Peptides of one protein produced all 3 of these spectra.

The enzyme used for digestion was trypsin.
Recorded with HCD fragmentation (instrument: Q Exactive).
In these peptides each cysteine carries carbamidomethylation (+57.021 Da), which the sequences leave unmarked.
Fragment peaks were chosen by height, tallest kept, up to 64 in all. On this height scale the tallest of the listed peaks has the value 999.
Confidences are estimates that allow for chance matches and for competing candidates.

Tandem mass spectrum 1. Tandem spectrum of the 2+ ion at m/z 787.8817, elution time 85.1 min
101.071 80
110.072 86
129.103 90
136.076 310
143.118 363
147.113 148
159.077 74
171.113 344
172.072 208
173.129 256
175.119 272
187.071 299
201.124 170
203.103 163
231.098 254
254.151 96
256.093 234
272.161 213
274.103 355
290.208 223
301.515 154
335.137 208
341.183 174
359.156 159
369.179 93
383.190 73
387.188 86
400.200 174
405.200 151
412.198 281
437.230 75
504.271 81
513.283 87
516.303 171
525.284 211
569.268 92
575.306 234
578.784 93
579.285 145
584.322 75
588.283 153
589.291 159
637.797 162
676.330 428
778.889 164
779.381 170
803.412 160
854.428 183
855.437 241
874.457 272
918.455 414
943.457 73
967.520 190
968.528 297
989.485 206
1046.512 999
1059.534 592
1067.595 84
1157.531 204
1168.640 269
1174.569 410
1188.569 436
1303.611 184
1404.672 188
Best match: GESIEGQAEVAVEEK
Posterior probability: 0.99
Not ruled out: none
Annotated peaks: 101.071 -> imm Q, 129.103 -> y(1)-H2O, 147.113 -> y(1), 159.077 -> a(2), 187.071 -> b(2), 256.093 -> b(3)-H2O, 274.103 -> b(3), 369.179 -> b(4)-H2O, 387.188 -> b(4), 405.200 -> y(3), 504.271 -> y(4), 575.306 -> y(5), 778.889 -> prec-H2O(2+), 779.381 -> prec-NH3(2+), 803.412 -> y(7), 874.457 -> y(8), 1059.534 -> y(10), 1188.569 -> y(11)

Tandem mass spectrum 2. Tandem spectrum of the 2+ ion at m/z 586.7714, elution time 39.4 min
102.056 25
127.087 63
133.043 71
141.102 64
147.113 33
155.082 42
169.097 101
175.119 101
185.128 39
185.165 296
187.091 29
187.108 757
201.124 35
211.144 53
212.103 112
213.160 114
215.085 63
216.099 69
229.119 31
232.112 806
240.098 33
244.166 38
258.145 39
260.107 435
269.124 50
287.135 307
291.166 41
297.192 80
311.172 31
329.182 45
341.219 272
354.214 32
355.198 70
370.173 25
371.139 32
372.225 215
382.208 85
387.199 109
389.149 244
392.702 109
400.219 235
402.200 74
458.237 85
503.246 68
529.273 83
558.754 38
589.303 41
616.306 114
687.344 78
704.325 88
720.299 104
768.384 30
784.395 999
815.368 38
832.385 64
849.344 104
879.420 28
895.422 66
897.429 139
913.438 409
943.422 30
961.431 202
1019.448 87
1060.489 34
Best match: CVEPASAAPDR
Posterior probability: 0.99
Not ruled out: none
Annotated peaks: 102.056 -> imm E, 133.043 -> a(1), 141.102 -> int. PA-CO, 169.097 -> int. PA, 175.119 -> y(1), 201.124 -> int. VE-CO, 229.119 -> int. VE, 232.112 -> a(2), 260.107 -> b(2), 370.173 -> y(3)-NH3, 371.139 -> b(3)-H2O, 387.199 -> y(3), 389.149 -> b(3), 392.702 -> y(8)(2+), 458.237 -> y(4), 529.273 -> y(5), 616.306 -> y(6), 687.344 -> y(7), 784.395 -> y(8), 895.422 -> y(9)-H2O, 913.438 -> y(9)
Probably mixed in: IVEQDTM[Oxidation]PPK (2+, m/z 587.30): 147.113 -> y(1), 213.160 -> b(2), 244.166 -> y(2), 341.219 -> y(3), 589.303 -> y(5), 704.325 -> y(6), 832.385 -> y(7), 961.431 -> y(8)

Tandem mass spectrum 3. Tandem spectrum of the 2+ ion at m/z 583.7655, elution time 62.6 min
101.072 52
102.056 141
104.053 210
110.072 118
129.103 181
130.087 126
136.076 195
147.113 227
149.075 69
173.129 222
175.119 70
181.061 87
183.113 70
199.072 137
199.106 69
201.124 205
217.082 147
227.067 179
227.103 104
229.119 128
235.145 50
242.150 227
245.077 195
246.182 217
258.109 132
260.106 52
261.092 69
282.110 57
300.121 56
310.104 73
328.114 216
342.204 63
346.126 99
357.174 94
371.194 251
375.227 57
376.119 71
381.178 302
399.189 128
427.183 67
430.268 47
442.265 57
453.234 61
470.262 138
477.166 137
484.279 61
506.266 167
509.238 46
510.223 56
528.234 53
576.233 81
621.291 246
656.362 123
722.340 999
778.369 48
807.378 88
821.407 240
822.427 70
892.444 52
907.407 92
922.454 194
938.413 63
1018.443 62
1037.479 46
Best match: EDTVTDMEVK
Posterior probability: 0.99
Not ruled out: none
Annotated peaks: 102.056 -> a(1), 104.053 -> imm M, 129.103 -> y(1)-H2O, 130.087 -> y(1)-NH3, 147.113 -> y(1), 173.129 -> int. TV-CO, 183.113 -> int. TV-H2O, 201.124 -> int. TV, 217.082 -> a(2), 227.067 -> b(2)-H2O, 229.119 -> int. EV, 245.077 -> b(2), 246.182 -> y(2), 261.092 -> int. ME, 328.114 -> b(3)-H2O, 346.126 -> b(3), 375.227 -> y(3), 376.119 -> int. DME, 427.183 -> b(4)-H2O, 477.166 -> int. TDME, 506.266 -> y(4), 528.234 -> b(5)-H2O, 621.291 -> y(5), 722.340 -> y(6), 821.407 -> y(7), 922.454 -> y(8), 1037.479 -> y(9)

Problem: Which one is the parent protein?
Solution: Nuclear autoantigenic sperm protein (NASP, A0A8V1A5R8, Gallus gallus).

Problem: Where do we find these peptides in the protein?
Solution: CVEPASAAPDR (9-19), EDTVTDMEVK (181-190), GESIEGQAEVAVEEK (295-309).

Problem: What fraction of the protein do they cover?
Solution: Together they cover 36 out of 721 residues (5%).